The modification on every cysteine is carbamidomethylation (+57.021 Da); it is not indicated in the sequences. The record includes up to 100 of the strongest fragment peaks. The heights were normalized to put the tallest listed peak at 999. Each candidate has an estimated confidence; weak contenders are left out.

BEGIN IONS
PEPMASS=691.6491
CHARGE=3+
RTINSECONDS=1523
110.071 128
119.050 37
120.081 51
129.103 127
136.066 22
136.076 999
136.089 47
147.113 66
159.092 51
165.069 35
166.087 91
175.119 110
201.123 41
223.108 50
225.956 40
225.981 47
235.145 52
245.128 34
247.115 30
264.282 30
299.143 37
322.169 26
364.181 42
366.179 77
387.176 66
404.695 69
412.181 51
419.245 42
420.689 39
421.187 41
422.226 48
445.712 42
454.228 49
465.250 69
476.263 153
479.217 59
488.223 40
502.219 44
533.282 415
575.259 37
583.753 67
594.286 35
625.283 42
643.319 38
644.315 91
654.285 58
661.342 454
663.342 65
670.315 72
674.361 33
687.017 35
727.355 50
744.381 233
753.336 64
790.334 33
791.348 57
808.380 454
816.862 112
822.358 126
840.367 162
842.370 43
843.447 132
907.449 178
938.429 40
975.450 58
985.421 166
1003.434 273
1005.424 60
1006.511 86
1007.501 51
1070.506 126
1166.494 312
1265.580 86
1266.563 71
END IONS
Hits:
  VEHVCQSYYVM[Oxidation]QGGPFR, probability 99%
Modified residues: oxidation on M11; Elemental formula: C91H133N25O27S2; Error: +0.5 ppm; Intensity explained: 76%; Residues the ladder does not order: V1-H3, P15-F16
Peaks accounted for:
110.071  immonium H
120.081  immonium F
136.076  immonium Y
175.119  y1
201.123  a2
245.128  internal-PF
366.179  b3
404.695  y7++
412.181  b7-NH3++
419.245  y3
420.689  b7++
421.187  b7++ M+1
422.226  y8-CH4SO++
445.712  y8-NH3++
454.228  y8++
465.250  b4
476.263  y4
502.219  b8++
533.282  y5
583.753  b9++
625.283  b5
644.315  y6-NH3
661.342  y6
670.315  parent-CH4SO+++
744.381  y7-CH4SO
753.336  b6
790.334  b13-H2O++
791.348  y7-NH3
808.380  y7
822.358  b7-H2O
840.367  b7
843.447  y8-CH4SO
907.449  y8
985.421  b8-H2O
1003.434  b8
1006.511  y9-CH4SO
1070.506  y9
1166.494  b9
1265.580  b10

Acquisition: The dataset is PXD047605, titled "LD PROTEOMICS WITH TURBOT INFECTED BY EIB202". Organism(s): Scophthalmus maximus. Experimental condition: material: liver lipid droplets; time: 48 hours post-injection; treatment: PBS injection (control). The peptides result from digestion with trypsin. Run on Q Exactive HF, fragmented with HCD.